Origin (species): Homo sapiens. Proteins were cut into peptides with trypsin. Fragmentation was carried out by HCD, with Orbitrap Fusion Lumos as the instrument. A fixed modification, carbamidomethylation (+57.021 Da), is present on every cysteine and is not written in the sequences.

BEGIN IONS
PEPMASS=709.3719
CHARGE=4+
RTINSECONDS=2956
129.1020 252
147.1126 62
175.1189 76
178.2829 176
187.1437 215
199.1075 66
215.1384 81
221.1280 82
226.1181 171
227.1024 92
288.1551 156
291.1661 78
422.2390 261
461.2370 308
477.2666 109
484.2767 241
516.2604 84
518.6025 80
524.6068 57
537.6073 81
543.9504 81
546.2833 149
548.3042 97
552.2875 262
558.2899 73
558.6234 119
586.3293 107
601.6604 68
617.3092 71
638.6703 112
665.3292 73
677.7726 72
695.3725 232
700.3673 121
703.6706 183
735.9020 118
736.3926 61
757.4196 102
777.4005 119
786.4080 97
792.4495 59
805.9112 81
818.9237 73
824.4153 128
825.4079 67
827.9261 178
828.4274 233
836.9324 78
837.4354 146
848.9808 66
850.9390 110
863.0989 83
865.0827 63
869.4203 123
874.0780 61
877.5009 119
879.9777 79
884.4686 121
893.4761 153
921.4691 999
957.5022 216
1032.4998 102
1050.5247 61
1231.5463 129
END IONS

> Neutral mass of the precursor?
2833.458 Da, from (m/z − 1.00728) × 4.

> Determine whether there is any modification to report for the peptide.
None.

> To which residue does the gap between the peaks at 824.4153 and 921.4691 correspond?
The two peaks differ by 97.0538; this matches proline (P), residue mass 97.0528.

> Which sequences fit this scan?
  TIKDVFHNHGIHATTIQPEFASVGSK 99%

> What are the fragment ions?
129.1020 y1-H2O
147.1126 y1
187.1437 a2
199.1075 internal PE-CO
215.1384 b2
226.1181 internal QP
227.1024 internal PE
291.1661 y3
461.2370 y9^2
477.2666 y5
516.2604 y10-H2O^2
524.6068 b14^3
548.3042 y6
558.2899 b15^3
558.6234 b15^3 13C
638.6703 b17^3
695.3725 y7
700.3673 b12^2
777.4005 b14-H2O^2
786.4080 b14^2
824.4153 y8
827.9261 b15-H2O^2
828.4274 b15-H2O^2 13C
836.9324 b15^2
837.4354 b15^2 13C
884.4686 b16-H2O^2
893.4761 b16^2
921.4691 y9
957.5022 b17^2
1032.4998 y10-NH3